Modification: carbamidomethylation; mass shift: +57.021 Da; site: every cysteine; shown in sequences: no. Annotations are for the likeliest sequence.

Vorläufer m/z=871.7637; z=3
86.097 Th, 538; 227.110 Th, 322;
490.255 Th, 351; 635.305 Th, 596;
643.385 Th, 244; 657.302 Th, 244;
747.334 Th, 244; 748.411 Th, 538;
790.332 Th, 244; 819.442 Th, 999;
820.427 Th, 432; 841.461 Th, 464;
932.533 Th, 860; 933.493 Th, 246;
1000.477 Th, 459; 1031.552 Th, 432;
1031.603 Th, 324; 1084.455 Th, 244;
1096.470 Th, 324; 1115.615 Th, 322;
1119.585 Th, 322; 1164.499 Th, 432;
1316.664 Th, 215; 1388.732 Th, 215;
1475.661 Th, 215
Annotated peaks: immonium L/I = 86.097, y6 = 748.411, y7 = 819.442, y8 = 932.533, y9 = 1031.603, b12-H2O = 1164.499
Best candidate: GGYFSGEQAGEVLESAVLALCSQLK 60%

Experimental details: Sample origin: Homo sapiens. Sample details: material: induced pluripotent stem cells; strain: 32R1-P32. Protease used: trypsin. Note that the instrument was TripleTOF 5600.